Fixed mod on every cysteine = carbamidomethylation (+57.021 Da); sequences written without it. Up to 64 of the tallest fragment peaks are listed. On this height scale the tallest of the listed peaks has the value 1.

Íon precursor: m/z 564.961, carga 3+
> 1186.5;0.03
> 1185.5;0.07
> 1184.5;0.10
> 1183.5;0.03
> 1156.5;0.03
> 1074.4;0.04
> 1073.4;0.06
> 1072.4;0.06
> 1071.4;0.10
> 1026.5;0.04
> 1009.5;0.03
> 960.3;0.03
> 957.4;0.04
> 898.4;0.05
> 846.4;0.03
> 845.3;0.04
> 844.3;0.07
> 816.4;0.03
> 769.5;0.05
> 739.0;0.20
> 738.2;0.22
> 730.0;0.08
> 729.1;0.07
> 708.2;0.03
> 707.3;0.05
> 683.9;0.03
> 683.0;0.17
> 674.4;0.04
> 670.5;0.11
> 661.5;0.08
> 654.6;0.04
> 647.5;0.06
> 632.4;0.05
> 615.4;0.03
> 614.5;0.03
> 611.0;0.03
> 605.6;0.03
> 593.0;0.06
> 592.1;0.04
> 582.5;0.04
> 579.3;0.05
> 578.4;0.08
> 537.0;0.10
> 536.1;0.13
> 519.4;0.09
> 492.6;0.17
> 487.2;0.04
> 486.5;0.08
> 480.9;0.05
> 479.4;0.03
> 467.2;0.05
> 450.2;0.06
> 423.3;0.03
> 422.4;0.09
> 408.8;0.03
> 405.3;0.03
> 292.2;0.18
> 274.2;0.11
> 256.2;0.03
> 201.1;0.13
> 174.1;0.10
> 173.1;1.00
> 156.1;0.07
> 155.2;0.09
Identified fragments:
mz,ion
155.2,y_1
173.1,a_2
201.1,b_2
274.2,y_2-H2O
292.2,y_2
405.3,y_3
519.4,y_4
582.5,y_9++
611.0,y_10++
615.4,y_5-NH3
632.4,y_5
654.6,y_11++
683.0,y_12++
738.2,y_13-H2O++
769.5,y_6
898.4,y_7
1026.5,y_8
Proposed peptides:
#1 TVQGSGHQEHINIHK(+8.01), 99%
From protein: Src substrate cortactin (CTTN, Q14247)
Location: 43-57
Taxon: Homo sapiens
Neutral mass: 1691.861 Da
Order not fixed by the main ion series: T1-V2

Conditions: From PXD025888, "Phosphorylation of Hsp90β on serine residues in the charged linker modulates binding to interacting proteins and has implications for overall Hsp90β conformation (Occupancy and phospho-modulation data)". This one is from Homo sapiens. Run on Orbitrap Fusion. Low-resolution MS/MS; allow 0.5 m/z on fragment masses.